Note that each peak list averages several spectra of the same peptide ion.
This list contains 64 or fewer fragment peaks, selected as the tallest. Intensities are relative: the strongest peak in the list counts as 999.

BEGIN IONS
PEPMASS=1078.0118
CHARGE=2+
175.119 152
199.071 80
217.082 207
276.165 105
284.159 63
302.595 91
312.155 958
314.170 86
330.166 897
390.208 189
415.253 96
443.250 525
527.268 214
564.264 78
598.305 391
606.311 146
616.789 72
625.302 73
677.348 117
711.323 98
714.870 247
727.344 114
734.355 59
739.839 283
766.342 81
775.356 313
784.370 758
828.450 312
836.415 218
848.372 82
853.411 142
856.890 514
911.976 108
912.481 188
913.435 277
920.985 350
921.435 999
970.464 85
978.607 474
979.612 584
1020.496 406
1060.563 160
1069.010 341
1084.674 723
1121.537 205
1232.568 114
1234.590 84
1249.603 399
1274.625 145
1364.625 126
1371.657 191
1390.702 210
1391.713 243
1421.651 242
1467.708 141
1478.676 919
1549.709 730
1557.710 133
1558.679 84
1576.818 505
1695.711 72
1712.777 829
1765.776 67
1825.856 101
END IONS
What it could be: {"DTLIYAGGDQTVHGEAHNTR": 0.99}
Modifications: none | Chemical formula: C90H139N29O33 | Matched intensity: 69% | Residues the ladder does not order: D1-T2
Fragment matches: 175.119 y1, 199.071 b2-H2O, 217.082 b2, 276.165 y2, 312.155 b3-H2O, 330.166 b3, 390.208 y3, 415.253 a4, 443.250 b4, 527.268 y4, 598.305 y5, 606.311 b5, 616.789 y11-NH3 2+, 625.302 y11 2+, 677.348 b6, 711.323 y13 2+, 727.344 y6, 739.839 y14 2+, 775.356 y15 2+, 784.370 y7, 848.372 y16-NH3 2+, 856.890 y16 2+, 913.435 y17 2+, 921.435 y8, 1020.496 y9, 1069.010 prec-H2O 2+, 1121.537 y10, 1232.568 y11-NH3, 1234.590 b12, 1249.603 y11, 1364.625 y12, 1371.657 b13, 1421.651 y13, 1478.676 y14, 1549.709 y15, 1557.710 b15, 1712.777 y16, 1825.856 y17

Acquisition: The sample was obtained from Escherichia coli. Dissociation method: HCD.